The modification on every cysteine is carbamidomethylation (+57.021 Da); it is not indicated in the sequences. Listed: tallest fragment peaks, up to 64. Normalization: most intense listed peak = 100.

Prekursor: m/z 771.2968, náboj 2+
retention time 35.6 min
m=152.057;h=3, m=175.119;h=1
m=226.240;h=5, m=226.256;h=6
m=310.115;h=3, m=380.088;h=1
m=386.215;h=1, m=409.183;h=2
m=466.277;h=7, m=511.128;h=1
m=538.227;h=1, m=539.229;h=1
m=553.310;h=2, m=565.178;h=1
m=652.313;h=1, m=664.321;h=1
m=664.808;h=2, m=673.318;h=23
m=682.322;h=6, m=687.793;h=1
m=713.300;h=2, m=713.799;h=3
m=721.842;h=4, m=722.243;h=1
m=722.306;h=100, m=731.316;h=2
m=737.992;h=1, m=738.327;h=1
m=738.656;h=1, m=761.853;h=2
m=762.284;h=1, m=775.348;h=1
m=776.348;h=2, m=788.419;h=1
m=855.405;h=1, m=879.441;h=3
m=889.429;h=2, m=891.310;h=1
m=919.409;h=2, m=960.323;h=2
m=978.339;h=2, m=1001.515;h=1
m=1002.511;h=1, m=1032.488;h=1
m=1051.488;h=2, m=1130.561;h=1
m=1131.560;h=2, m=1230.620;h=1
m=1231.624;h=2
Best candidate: S(+79.97)RS(+79.97)GDYYSPPPR, 0.99
PTMs: phosphorylation on S1 and phosphorylation on S3
Calculated mass: 1540.5749 Da
Mass error: +2.7 ppm
Share of listed intensity explained: 56%
Bonds covered: 6 of 11
Precursor neutral mass: 1540.579 Da
Residues whose order the peaks leave open: R2-S3, G4-D5
Fragment annotation: 175.119 is y_1; 466.277 is y_4; 553.310 is y_5; 879.441 is y_7; 1051.488 is y_9; 687.793 is y_11²⁺; 565.178 is b_5-H3PO4; 891.310 is b_7-H3PO4; 978.339 is b_8-H3PO4; 722.306 is precursor-H3PO4²⁺; 762.284 is precursor-H2O²⁺

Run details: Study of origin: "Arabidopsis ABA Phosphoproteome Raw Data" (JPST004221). The specimen is from Arabidopsis thaliana. Sample details: strain: Col-0; genotype: wild type; material: root; treatment: abscisic acid (ABA); dose: 50 µM; time: 0 min; extract: phosphopeptide enrichment (HAMMOC). The protease here was trypsin. Which instrument and fragmentation? Q Exactive and HCD.